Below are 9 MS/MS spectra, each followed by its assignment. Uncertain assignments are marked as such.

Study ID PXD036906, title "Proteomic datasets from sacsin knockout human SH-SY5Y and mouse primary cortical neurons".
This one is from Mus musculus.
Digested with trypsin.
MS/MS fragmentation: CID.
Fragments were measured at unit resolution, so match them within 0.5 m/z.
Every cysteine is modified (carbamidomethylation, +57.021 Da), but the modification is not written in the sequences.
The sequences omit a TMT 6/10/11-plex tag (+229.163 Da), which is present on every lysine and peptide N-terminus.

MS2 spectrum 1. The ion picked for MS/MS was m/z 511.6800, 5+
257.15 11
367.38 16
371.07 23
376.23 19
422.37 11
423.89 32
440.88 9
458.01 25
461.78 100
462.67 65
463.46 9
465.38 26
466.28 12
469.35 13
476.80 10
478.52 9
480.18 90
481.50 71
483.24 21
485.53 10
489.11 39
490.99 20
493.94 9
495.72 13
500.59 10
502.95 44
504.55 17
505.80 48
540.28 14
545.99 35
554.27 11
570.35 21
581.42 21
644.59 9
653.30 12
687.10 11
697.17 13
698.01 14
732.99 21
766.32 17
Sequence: EHQEREPEEAEDIKK [0.90]
Calculated monoisotopic mass: 2553.3643 Da
Ion assignments:
y2++: 367.38
y1: 376.23
y3++: 423.89
y4++: 481.50
b10+++: 489.11
y5++: 545.99
y6++: 581.42
y12+++: 644.59
b10++ or y14+++: 732.99

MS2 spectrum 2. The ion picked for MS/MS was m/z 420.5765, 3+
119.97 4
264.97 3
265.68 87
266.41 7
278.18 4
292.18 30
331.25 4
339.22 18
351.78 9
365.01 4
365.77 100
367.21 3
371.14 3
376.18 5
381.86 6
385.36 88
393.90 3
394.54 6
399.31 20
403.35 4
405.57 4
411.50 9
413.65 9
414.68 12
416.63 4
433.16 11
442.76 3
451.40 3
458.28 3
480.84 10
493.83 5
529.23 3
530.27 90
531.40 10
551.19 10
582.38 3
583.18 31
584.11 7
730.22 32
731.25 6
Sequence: ESHFPGK [0.85]
Calculated monoisotopic mass: 1258.7076 Da
Ion assignments:
immonium F: 119.97
y3++: 265.68
b3++: 292.18
y4++: 339.22
b4++: 365.77
y1: 376.18
y5-NH3++: 399.31
y2: 433.16
y6++: 451.40
y3: 530.27
y3 iso1: 531.40
b3: 583.18
b3 iso1: 584.11
b4: 730.22
b4 iso1: 731.25

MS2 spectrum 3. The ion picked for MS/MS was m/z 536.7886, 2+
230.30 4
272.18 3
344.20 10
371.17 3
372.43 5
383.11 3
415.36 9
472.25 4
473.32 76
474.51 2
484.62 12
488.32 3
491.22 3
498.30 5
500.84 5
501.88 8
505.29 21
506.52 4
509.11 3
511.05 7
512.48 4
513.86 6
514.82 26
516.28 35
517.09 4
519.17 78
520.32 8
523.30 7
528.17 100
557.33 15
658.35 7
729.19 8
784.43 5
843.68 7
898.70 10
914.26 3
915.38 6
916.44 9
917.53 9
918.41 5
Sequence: NATPGNNR [0.90]
Calculated monoisotopic mass: 1071.5624 Da
Ion assignments:
y2-NH3: 272.18
b1: 344.20
b2: 415.36
a3: 488.32
b3-H2O: 498.30
b3: 516.28
b3 iso1: 517.09
precursor-H2O++: 528.17
y5: 557.33
y6: 658.35
b6: 784.43

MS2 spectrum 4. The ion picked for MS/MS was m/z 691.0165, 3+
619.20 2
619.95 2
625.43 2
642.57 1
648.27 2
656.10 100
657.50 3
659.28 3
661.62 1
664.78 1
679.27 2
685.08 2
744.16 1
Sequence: no reliable match

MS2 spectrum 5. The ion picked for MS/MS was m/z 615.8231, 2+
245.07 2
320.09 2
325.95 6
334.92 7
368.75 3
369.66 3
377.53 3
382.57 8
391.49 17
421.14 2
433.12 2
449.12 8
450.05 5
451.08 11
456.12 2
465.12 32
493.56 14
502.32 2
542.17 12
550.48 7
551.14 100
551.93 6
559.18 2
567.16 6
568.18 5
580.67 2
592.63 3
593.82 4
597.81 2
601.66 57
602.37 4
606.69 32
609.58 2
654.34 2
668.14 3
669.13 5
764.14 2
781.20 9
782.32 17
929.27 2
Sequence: not identified

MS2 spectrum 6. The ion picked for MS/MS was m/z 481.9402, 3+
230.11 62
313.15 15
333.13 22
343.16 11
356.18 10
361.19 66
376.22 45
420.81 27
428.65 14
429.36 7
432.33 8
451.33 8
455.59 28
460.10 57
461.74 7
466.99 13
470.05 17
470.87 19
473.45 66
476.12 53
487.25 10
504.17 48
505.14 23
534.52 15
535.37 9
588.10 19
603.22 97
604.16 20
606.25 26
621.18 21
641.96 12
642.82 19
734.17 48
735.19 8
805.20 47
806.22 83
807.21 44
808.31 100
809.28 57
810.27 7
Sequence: unknown

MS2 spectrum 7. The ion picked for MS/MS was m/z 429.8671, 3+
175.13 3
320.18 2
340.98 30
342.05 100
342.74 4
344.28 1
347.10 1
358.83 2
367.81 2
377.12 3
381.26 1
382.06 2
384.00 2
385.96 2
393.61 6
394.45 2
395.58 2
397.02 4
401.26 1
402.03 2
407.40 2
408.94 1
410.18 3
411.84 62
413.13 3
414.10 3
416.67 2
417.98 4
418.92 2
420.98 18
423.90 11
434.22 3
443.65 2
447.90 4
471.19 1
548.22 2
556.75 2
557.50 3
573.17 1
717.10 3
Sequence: none found

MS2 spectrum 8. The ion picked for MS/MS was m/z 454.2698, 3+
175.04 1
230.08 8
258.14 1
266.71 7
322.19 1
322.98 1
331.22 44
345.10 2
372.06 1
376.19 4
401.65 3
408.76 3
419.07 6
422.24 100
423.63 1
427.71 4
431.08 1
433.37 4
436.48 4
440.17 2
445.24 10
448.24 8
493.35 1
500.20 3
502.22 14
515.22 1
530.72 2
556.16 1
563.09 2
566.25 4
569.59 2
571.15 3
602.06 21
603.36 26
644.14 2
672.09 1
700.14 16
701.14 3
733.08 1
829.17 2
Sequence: AAQAEERK [0.90]
Calculated monoisotopic mass: 1359.7876 Da
Ion assignments:
y2++: 266.71
y3++: 331.22
y1: 376.19
y5-H2O++: 422.24
precursor-H2O+++: 448.24
b3: 500.20
y7++: 530.72
b4: 571.15
b5: 700.14
b5 iso1: 701.14

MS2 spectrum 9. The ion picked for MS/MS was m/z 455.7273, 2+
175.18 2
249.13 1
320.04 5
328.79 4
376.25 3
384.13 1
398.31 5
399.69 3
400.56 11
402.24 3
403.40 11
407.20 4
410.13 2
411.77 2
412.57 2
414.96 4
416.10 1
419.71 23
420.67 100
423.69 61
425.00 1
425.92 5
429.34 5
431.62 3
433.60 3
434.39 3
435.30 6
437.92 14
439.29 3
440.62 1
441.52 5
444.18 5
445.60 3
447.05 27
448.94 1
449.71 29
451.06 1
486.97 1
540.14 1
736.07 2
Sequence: no reliable match